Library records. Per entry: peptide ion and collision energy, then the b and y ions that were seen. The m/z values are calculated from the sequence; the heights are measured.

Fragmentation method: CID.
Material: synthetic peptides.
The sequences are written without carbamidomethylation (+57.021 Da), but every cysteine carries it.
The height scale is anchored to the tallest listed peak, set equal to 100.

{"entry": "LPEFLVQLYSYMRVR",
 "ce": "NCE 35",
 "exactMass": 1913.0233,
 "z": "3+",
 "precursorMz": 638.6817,
 "mz": [211.144, 274.187, 281.168, 340.187, 362.700, 406.216, 430.288, 487.255, 487.747, 544.289, 561.329, 600.339, 608.319, 657.853, 699.408, 714.395, 724.392, 787.929, 811.424, 820.929, 827.466, 852.451, 870.463, 900.977, 940.550, 974.488, 1087.572, 1103.614, 1190.646, 1215.630, 1353.709, 1484.749],
 "intensity": [3, 1, 1, 3, 1, 2, 1, 8, 8, 7, 1, 5, 25, 32, 2, 31, 1, 75, 1, 1, 1, 100, 2, 51, 1, 1, 1, 1, 1, 1, 1, 1],
 "assignment": ["b2", "y2", "y4 2+", "b3", "y5 2+", "y6 2+", "y3", "b4", "y7 2+", "y8 2+", "y4", "b5", "y9 2+", "y10 2+", "b6", "y11 2+", "y5", "y12 2+", "y6", "b13 2+", "b7", "y13 2+", "b14 2+", "y14 2+", "b8", "y7", "y8", "b9", "b10", "y9", "b11", "b12"]}

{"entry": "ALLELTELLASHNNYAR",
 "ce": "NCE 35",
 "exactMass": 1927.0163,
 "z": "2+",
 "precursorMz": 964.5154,
 "mz": [298.213, 409.219, 427.255, 466.720, 523.262, 540.339, 579.804, 637.305, 641.387, 646.366, 694.849, 703.388, 751.392, 760.409, 770.429, 774.364, 815.913, 861.396, 872.455, 877.460, 883.513, 928.997, 932.433, 996.598, 1045.517, 1067.635, 1154.667, 1158.601, 1287.644, 1291.726, 1388.692, 1405.769, 1501.776, 1519.812, 1630.818, 1682.875, 1743.902, 1753.912],
 "intensity": [2, 6, 4, 1, 7, 5, 1, 22, 6, 1, 3, 2, 13, 1, 20, 41, 10, 90, 16, 1, 25, 4, 100, 10, 61, 10, 4, 32, 22, 3, 24, 5, 7, 3, 1, 3, 1, 5],
 "assignment": ["b3", "y3", "b4", "y8 2+", "y4", "b5", "y10 2+", "y5", "b6", "b12 2+", "y12 2+", "b13 2+", "y13 2+", "b14 2+", "b7", "y6", "y14 2+", "y7", "y15 2+", "b16 2+", "b8", "y16 2+", "y8", "b9", "y9", "b10", "b11", "y10", "y11", "b12", "y12", "b13", "y13", "b14", "y14", "b15", "y15", "b16"]}

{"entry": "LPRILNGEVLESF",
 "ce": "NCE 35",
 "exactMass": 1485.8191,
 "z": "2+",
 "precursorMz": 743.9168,
 "mz": [211.144, 253.118, 354.232, 367.245, 382.161, 447.264, 480.329, 495.245, 496.798, 553.340, 593.413, 594.313, 617.861, 638.848, 661.377, 687.375, 707.456, 723.356, 764.478, 780.377, 893.520, 894.420, 992.589, 1007.504, 1105.673, 1120.589, 1234.715, 1276.690, 1321.747, 1373.742],
 "intensity": [1, 26, 1, 8, 9, 2, 9, 18, 19, 19, 23, 23, 100, 12, 83, 17, 20, 3, 6, 11, 36, 26, 91, 5, 75, 4, 64, 1, 3, 1],
 "assignment": ["b2", "y2", "b6 2+", "b3", "y3", "b8 2+", "b4", "y4", "b9 2+", "b10 2+", "b5", "y5", "b11 2+", "y11 2+", "b12 2+", "y12 2+", "b6", "y6", "b7", "y7", "b8", "y8", "b9", "y9", "b10", "y10", "b11", "y11", "b12", "y12"]}

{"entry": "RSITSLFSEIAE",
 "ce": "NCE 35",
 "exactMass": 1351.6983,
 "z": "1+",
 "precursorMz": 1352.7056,
 "mz": [458.272, 461.224, 545.304, 658.388, 695.325, 805.457, 808.409, 892.489, 996.488, 1021.531, 1109.573, 1134.615, 1196.604, 1205.652],
 "intensity": [2, 1, 4, 4, 1, 10, 1, 10, 1, 100, 3, 25, 1, 72],
 "assignment": ["b4", "y4", "b5", "b6", "y6", "b7", "y7", "b8", "y9", "b9", "y10", "b10", "y11", "b11"]}

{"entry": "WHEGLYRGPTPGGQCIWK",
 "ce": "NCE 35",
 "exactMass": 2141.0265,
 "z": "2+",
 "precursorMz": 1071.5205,
 "mz": [324.146, 333.192, 446.276, 453.188, 510.210, 572.284, 599.294, 606.307, 623.294, 676.331, 704.841, 734.365, 760.377, 768.871, 786.357, 791.387, 848.408, 848.886, 942.458, 945.461, 999.480, 1046.509, 1096.532, 1143.562, 1197.580, 1200.583, 1294.633, 1351.654, 1356.684, 1408.676, 1519.747, 1536.734, 1632.832, 1689.853, 1696.765, 1809.849, 1818.896],
 "intensity": [11, 8, 3, 15, 2, 2, 1, 7, 12, 2, 5, 3, 20, 5, 10, 10, 7, 7, 25, 50, 100, 3, 2, 6, 24, 27, 1, 5, 9, 4, 6, 7, 3, 3, 2, 2, 3],
 "assignment": ["b2", "y2", "y3", "b3", "b4", "y10 2+", "b10 2+", "y4", "b5", "b12 2+", "b13 2+", "y5", "y13 2+", "b14 2+", "b6", "y6", "y7", "b15 2+", "b7", "y8", "b8", "y9", "b9", "y10", "b10", "y11", "b11", "b12", "y12", "b13", "y13", "b14", "y14", "y15", "b15", "b16", "y16"]}

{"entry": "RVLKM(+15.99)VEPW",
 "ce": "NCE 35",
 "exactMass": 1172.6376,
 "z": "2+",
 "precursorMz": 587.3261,
 "mz": [205.097, 249.182, 256.177, 302.150, 322.699, 369.261, 372.233, 403.199, 431.193, 436.755, 459.741, 485.281, 497.356, 530.261, 644.391, 677.296, 743.460, 805.391, 872.502, 918.475, 969.555, 1017.544],
 "intensity": [8, 1, 2, 86, 1, 3, 1, 1, 2, 4, 1, 20, 7, 1, 3, 1, 9, 1, 100, 1, 1, 1],
 "assignment": ["y1", "b4 2+", "b2", "y2", "b5 2+", "b3", "b6 2+", "y6 2+", "y3", "b7 2+", "y7 2+", "b8 2+", "b4", "y4", "b5", "y5", "b6", "y6", "b7", "y7", "b8", "y8"]}